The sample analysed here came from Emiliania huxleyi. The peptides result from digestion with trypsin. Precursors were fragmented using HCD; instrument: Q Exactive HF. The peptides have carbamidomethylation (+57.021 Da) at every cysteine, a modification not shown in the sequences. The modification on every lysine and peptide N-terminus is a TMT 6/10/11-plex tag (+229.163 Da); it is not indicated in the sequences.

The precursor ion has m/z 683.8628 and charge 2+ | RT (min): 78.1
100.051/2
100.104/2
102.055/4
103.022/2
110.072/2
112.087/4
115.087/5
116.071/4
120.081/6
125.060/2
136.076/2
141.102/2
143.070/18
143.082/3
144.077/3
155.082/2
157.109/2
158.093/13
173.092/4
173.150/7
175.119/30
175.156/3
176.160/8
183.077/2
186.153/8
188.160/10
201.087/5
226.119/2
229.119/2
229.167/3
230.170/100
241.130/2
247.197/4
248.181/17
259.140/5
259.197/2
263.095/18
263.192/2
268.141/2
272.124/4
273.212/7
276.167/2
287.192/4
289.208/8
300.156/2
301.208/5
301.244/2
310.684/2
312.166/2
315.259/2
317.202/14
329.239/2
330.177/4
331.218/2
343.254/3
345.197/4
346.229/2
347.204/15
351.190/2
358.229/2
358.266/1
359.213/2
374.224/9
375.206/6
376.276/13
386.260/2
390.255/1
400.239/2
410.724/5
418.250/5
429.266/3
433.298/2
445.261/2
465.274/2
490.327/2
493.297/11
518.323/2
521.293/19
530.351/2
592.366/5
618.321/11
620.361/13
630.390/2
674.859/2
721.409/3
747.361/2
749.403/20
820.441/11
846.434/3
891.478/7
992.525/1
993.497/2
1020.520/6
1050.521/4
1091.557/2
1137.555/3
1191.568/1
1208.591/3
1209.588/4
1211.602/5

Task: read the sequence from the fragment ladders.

The neutral mass calculated from the precursor m/z 683.8628 and charge 2+ is 1365.711 Da.

y ladder from the C-terminus, baseline water + proton = 19.018:
y1 175.119: +156.101 = R
y2 276.167: +101.048 = T
y3 347.204: +71.037 = A
y(n) 618.321: +271.117 = a gap, perhaps D + R
y(n) 747.361: +129.040 = E
y(n) 846.434: +99.073 = V
y(n) 993.497: +147.063 = F
y(n) 1050.521: +57.024 = G
Step from the final y ion to the whole peptide (MH+): 316.20 = S with the terminal +229.16

Start at 1.007 (a proton) and follow the b series from the N-terminus:
b1 317.202: +316.195 = S with the terminal +229.16
b2 374.224: +57.022 = G
b3 521.293: +147.069 = F
b4 620.361: +99.068 = V
b5 749.403: +129.042 = E
b6 820.441: +71.038 = A
b7 891.478: +71.037 = A
b8 1020.520: +129.042 = E
b9 1091.557: +71.037 = A
From the last b ion to the whole peptide (MH+, less water): 257.15 = a gap, perhaps R + T

Assigned peptide SGFVEAAEATR, theoretical mass 1365.709 Da.

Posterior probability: 99%
Peak identities:
ion	m/z
immonium E	102.055
immonium R-NH3	112.087
immonium F	120.081
y1-H2O	157.109
y1-NH3	158.093
y1	175.119
intact tag	230.170
y2-NH3	259.140
internal EAA	272.124
y2	276.167
a1	289.208
internal VEA	300.156
b1	317.202
y3-NH3	330.177
a2	346.229
y3	347.204
b2	374.224
a3	493.297
b3	521.293
a4	592.366
y6	618.321
b4	620.361
prec-H2O++	674.859
a5	721.409
y7	747.361
b5	749.403
b6	820.441
y8	846.434
b7	891.478
a8	992.525
y9	993.497
b8	1020.520
y10	1050.521
b9	1091.557